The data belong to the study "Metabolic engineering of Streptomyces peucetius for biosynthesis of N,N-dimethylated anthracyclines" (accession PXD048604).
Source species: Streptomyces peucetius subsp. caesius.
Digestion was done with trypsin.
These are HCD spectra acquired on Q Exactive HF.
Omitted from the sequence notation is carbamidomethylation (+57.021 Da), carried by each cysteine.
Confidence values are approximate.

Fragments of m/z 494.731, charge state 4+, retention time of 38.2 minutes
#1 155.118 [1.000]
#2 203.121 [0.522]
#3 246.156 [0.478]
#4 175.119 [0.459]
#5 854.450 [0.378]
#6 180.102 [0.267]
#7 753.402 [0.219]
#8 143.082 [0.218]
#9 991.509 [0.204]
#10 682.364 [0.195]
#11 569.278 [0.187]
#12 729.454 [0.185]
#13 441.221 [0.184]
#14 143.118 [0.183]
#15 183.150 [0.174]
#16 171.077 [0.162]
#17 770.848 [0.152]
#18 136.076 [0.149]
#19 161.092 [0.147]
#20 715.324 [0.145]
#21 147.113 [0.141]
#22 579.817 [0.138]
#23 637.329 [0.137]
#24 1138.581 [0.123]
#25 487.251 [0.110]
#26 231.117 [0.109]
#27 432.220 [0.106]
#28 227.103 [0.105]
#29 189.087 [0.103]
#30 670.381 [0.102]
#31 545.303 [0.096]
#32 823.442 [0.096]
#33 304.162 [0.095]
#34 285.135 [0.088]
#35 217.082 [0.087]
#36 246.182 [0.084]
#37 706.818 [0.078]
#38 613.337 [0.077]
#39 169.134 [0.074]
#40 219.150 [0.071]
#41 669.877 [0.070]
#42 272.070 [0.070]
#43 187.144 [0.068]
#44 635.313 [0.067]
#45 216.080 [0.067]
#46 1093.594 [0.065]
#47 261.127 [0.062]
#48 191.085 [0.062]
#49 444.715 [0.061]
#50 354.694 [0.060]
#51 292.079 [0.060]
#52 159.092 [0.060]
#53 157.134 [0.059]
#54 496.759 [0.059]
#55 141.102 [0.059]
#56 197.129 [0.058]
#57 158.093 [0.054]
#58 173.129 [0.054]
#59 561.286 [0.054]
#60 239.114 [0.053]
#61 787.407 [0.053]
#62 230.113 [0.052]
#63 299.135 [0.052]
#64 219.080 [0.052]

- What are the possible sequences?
  VMSTQCMFHTALQHER
Match probability: 99%
Also possible: none in contention

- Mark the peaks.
  y1 at 175.12 | y2 at 304.16 | y3 at 441.22 | y4 at 569.28 | y5 at 682.36 | y6 at 753.40 | y7 at 854.45 | y8 at 991.51 | y9 at 1138.58 | y10^2+ at 635.31 | y11^2+ at 715.32 | b2 at 231.12 | y1-17 at 158.09 | y8-18^2+ at 487.25 | y11-17^2+ at 706.82 | y12-17^2+ at 770.85 | a2 at 203.12

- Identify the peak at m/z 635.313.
  m/z 635.313 represents y10^2+, namely the last 10 residues (MFHTALQHER), charge 2+.

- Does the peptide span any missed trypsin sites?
  Zero.

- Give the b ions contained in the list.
  b2.

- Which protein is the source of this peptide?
  FAD-binding oxidoreductase (OGH68_24785, A0ABY6IBH9), residues 43 to 58.